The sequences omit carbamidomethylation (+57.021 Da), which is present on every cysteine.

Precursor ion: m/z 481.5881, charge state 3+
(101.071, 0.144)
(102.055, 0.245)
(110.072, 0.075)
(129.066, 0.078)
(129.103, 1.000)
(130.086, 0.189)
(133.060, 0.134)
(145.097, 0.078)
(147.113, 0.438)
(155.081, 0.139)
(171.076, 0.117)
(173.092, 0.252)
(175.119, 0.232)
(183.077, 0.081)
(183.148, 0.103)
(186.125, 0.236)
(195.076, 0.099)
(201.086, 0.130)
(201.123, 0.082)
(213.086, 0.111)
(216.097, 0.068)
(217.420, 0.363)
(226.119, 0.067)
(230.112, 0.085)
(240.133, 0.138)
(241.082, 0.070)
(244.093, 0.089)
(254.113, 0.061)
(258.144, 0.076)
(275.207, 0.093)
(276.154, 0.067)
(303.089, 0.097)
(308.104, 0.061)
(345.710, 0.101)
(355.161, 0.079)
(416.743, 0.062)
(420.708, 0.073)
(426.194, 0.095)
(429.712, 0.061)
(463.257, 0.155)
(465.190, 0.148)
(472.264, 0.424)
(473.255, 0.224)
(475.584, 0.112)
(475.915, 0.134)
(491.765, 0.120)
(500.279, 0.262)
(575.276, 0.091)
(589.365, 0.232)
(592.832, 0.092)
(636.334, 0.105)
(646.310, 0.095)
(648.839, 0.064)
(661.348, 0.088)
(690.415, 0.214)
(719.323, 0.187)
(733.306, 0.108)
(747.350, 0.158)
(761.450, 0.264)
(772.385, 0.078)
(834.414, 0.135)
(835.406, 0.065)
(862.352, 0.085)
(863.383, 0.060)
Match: EEGKPLQQEKEK (prob. 90%)
Modified residues: none
Monoisotopic mass: 1441.7413 Da
Explained intensity: 36%
Bond coverage: 5 of 11
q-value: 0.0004
Source protein: Neurofilament medium polypeptide (NEFM, P07197)
Position in protein: 763-774
Taxon: Homo sapiens
Measured neutral mass: 1441.742 Da
Residues the ladder does not order: G3-K4, P5-Q7, Q8-K10
Identified fragments:
(101.071, 0.144) <imm. Q>
(102.055, 0.245) <a1>
(110.072, 0.075) <?>
(129.066, 0.078) <?>
(129.103, 1.000) <y1-H2O>
(130.086, 0.189) <y1-NH3>
(133.060, 0.134) <?>
(145.097, 0.078) <?>
(147.113, 0.438) <y1>
(155.081, 0.139) <?>
(171.076, 0.117) <?>
(173.092, 0.252) <?>
(175.119, 0.232) <?>
(183.077, 0.081) <?>
(183.148, 0.103) <?>
(186.125, 0.236) <?>
(195.076, 0.099) <?>
(201.086, 0.130) <?>
(201.123, 0.082) <?>
(213.086, 0.111) <?>
(216.097, 0.068) <?>
(217.420, 0.363) <?>
(226.119, 0.067) <?>
(230.112, 0.085) <?>
(240.133, 0.138) <?>
(241.082, 0.070) <b2-H2O>
(244.093, 0.089) <?>
(254.113, 0.061) <?>
(258.144, 0.076) <y2-H2O>
(275.207, 0.093) <?>
(276.154, 0.067) <y2>
(303.089, 0.097) <?>
(308.104, 0.061) <?>
(345.710, 0.101) <?>
(355.161, 0.079) <?>
(416.743, 0.062) <?>
(420.708, 0.073) <?>
(426.194, 0.095) <b4-H2O>
(429.712, 0.061) <?>
(463.257, 0.155) <?>
(465.190, 0.148) <?>
(472.264, 0.424) <?>
(473.255, 0.224) <?>
(475.584, 0.112) <precursor-H2O+++>
(475.915, 0.134) <precursor-H2O+++ isotope>
(491.765, 0.120) <y8-NH3++>
(500.279, 0.262) <y8++>
(575.276, 0.091) <?>
(589.365, 0.232) <?>
(592.832, 0.092) <y10++>
(636.334, 0.105) <b6-H2O>
(646.310, 0.095) <?>
(648.839, 0.064) <y11-NH3++>
(661.348, 0.088) <y5>
(690.415, 0.214) <?>
(719.323, 0.187) <?>
(733.306, 0.108) <?>
(747.350, 0.158) <?>
(761.450, 0.264) <?>
(772.385, 0.078) <y6-NH3>
(834.414, 0.135) <?>
(835.406, 0.065) <?>
(862.352, 0.085) <?>
(863.383, 0.060) <?>

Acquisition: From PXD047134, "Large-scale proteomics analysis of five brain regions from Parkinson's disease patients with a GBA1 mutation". Species: Homo sapiens. Tissue lysed in 5% SDS, S-Trap digestion with trypsin, nanoUPLC C18 (T3 HSS) 150 min gradient, Q Exactive HFX, data-dependent acquisition Top20. Experimental condition: material: brain tissue; clinical group: idiopathic Parkinson's disease. The peptides result from digestion with trypsin. Peptide fragmentation: HCD.